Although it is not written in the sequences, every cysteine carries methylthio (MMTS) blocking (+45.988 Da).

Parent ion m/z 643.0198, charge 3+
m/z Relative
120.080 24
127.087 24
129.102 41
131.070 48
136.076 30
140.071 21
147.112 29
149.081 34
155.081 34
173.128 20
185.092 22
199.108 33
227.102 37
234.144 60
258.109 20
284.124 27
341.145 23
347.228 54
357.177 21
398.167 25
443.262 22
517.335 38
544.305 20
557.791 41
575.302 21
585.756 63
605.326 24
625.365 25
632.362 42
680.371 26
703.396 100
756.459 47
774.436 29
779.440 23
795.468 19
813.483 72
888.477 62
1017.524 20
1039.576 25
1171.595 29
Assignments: y1 147.112 | y2 234.144 | y3 347.228 | y5 517.335 | y6 632.362 | y7 703.396 | y8 774.436 | y9 888.477 | y10 1017.524 | y11^2 557.791 | y12 1171.595 | b4 443.262 | b5 544.305 | b7 756.459 | b8 813.483 | b10 1039.576 | y1-H2O 129.102 | b6-H2O 625.365 | b8-H2O 795.468 | int. GP-CO 127.087 | int. GP 155.081 | int. PE-CO 199.108 | int. PE 227.102 | int. AAD 258.109 | int. GPE 284.124 | int. PEN 341.145 | int. ADAV 357.177 | int. GPEN 398.167
Best hit: KTNVTVLGPENAADAVISK
Conf.: 0.99
PTMs: none | Chemical formula: C83H143N23O29 | Neutral mass: 1926.038 Da | Residues the ladder does not order: K1-V4, V6-L7, A15-V16

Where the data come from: Sample origin: Marchantia polymorpha. Proteins were cut into peptides with trypsin. The spectra come from Orbitrap Exploris 480, and fragmentation was by HCD.